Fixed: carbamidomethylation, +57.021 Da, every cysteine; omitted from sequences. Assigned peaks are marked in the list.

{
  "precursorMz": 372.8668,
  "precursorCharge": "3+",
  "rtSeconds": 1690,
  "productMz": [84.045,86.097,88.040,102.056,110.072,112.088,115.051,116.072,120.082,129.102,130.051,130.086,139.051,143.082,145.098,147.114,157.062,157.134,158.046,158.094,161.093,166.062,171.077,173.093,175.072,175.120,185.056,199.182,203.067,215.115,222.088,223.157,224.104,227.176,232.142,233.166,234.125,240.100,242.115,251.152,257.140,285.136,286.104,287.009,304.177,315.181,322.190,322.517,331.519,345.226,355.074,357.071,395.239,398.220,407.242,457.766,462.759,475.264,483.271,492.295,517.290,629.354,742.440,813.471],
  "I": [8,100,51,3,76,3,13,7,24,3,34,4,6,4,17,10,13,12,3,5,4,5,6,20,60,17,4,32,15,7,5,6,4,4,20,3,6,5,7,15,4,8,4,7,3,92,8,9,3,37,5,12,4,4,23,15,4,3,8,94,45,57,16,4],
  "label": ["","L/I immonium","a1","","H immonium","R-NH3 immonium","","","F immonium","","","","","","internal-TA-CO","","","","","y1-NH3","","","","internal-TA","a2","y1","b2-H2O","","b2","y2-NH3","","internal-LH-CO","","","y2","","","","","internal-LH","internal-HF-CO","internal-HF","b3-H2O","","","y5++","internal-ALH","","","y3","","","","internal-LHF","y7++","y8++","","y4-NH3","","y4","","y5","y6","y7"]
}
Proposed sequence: DSTALHFLGR [99%]
PTMs: none
Precursor error: +5.6 ppm
Explained intensity: 73%
Backbone bonds with an ion: 8 of 9
Species: Equus caballus
Observed mass: 1115.579 Da
Order not shown by the fragments: D1-S2

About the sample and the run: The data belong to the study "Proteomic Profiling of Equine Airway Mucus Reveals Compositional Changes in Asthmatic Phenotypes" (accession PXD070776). The sample analysed here came from Equus caballus. Protease for the digest: trypsin. MS2 spectra: HCD, acquired on Q Exactive HF.